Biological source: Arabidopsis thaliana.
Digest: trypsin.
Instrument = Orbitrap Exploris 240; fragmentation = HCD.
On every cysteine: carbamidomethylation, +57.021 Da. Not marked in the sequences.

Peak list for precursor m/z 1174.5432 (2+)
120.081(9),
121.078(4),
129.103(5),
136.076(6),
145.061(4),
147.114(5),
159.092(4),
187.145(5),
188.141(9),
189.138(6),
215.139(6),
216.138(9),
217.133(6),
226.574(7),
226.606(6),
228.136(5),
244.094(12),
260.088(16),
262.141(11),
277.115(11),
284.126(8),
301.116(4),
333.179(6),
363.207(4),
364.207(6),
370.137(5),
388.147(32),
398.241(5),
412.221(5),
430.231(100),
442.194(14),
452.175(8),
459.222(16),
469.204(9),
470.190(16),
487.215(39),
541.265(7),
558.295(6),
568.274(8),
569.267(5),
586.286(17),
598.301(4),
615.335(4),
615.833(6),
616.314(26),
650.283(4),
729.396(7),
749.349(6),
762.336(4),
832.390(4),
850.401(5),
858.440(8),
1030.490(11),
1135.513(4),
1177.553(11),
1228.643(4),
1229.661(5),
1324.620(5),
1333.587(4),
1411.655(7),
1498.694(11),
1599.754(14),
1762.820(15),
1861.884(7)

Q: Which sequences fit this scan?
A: SGDQVVYTSSFFGDELWPADK
ID confidence: very strong

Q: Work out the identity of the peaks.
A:
  147.114 y1
  262.141 y2
  333.179 y3
  430.231 y4
  616.314 y5
  729.396 y6
  858.440 y7
  1030.490 y9
  1177.553 y10
  1324.620 y11
  1411.655 y12
  1498.694 y13
  1599.754 y14
  1762.820 y15
  1861.884 y16
  145.061 b2
  260.088 b3
  388.147 b4
  487.215 b5
  586.286 b6
  749.349 b7
  850.401 b8
  129.103 y1-H2O
  412.221 y4-H2O
  598.301 y5-H2O
  370.137 b4-H2O
  469.204 b5-H2O
  470.190 b5-NH3
  568.274 b6-H2O
  569.267 b6-NH3
  832.390 b8-H2O
  459.222 a5
  558.295 a6
  228.136 internal-QV
  244.094 internal-DQ
  284.126 internal-PAD
  301.116 internal-GDQ
  120.081 imm. F
  136.076 imm. Y
  159.092 imm. W